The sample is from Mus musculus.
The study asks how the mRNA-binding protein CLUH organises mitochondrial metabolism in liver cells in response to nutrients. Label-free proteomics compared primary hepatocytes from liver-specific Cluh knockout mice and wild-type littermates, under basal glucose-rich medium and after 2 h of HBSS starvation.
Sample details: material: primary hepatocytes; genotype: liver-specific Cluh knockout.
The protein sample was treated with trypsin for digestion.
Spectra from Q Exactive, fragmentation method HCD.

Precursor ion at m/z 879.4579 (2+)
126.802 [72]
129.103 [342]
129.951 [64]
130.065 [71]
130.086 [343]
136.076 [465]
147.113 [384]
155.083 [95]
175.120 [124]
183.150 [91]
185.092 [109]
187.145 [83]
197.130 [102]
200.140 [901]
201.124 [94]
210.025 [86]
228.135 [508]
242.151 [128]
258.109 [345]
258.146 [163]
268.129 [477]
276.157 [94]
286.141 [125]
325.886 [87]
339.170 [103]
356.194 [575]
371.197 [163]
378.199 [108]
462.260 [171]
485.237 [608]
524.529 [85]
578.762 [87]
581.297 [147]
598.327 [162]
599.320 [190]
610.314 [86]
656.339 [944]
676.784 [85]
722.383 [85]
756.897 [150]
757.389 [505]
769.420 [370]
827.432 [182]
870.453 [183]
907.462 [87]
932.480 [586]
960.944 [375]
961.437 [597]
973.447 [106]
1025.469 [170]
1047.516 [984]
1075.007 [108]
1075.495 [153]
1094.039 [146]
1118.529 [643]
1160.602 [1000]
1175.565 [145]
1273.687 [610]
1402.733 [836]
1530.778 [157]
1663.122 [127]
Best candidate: NLQEILDYIGHSVEK (uncertain, 50%) / NLQELLDYIGHSVEK (uncertain, 50%)
Mass alone cannot separate the I and L versions.
Neutral mass: 1756.901 Da
Ion assignments (first sequence):
147.113	y1
276.157	y2
462.260	y4
599.320	y5
656.339	y6
769.420	y7
932.480	y8
1047.516	y9
1160.602	y10
1273.687	y11
1402.733	y12
1530.778	y13
228.135	b2
356.194	b3
485.237	b4
598.327	b5
129.103	y1-H2O
130.086	y1-NH3
258.146	y2-H2O
756.897	y13-H2O^2+
757.389	y13-NH3^2+
339.170	b3-NH3
581.297	b5-NH3
200.140	a2
870.453	precursor-H2O^2+
242.151	internal-LQ
258.109	internal-QE
371.197	internal-LQE
136.076	imm Y